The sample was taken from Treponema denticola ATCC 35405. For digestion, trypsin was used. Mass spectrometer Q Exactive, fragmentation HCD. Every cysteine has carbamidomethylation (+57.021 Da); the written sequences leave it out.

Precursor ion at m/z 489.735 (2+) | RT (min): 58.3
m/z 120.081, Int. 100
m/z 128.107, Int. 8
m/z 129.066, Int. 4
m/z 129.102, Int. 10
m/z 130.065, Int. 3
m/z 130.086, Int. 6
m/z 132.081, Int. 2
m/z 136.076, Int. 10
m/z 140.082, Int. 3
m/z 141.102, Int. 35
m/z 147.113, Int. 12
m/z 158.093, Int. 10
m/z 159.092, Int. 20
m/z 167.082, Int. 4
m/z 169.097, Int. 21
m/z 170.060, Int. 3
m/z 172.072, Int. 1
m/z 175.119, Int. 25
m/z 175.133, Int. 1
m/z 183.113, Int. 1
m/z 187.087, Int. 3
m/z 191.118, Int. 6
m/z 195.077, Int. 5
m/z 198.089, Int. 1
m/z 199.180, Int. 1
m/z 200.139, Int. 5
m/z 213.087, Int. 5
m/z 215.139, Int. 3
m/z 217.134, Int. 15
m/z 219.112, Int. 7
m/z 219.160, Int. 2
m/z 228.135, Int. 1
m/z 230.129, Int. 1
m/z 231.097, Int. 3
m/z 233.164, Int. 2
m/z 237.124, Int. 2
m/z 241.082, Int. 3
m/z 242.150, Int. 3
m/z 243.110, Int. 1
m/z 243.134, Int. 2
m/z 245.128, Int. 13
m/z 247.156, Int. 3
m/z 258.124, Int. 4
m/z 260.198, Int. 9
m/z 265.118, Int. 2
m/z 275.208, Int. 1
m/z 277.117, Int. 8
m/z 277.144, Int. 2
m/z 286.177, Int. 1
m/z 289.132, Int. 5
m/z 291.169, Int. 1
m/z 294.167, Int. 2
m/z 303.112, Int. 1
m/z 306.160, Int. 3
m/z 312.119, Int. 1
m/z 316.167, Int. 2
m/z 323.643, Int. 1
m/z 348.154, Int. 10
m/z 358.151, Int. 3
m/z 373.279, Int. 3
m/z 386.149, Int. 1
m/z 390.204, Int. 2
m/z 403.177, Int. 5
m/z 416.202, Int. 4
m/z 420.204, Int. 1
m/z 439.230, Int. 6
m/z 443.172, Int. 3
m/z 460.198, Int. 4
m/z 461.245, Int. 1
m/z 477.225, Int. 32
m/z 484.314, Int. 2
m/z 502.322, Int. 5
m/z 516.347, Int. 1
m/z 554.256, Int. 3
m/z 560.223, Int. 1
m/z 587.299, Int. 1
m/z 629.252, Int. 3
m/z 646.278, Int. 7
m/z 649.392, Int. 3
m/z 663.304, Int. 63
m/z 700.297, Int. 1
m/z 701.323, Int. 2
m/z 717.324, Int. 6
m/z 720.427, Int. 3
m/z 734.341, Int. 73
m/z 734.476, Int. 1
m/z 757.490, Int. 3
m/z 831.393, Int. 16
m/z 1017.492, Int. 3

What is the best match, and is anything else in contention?
FPAWGNMR - 0.99

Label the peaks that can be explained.
- 120.081: immonium F
- 141.102: internal PA-CO
- 158.093: y1-NH3
- 159.092: immonium W
- 169.097: internal PA
- 172.072: internal GN
- 175.119: y1
- 217.134: a2
- 230.129: internal AW-CO
- 245.128: b2
- 258.124: internal AW
- 289.132: y2-NH3
- 303.112: internal GNM
- 306.160: y2
- 316.167: b3
- 323.643: y5-NH3^2+
- 358.151: internal WGN
- 403.177: y3-NH3
- 416.202: y7^2+
- 420.204: y3
- 460.198: y4-NH3
- 477.225: y4
- 646.278: y5-NH3
- 663.304: y5
- 734.341: y6
- 831.393: y7

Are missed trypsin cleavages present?
No site was missed.

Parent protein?
Oligopeptide/dipeptide ABC transporter, periplasmic peptide-binding protein, putative (TDE_0985, Q73P15), residues 591 to 598.

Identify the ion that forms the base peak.
m/z 120.081 is identified as immonium F, representing the immonium ion of phenylalanine.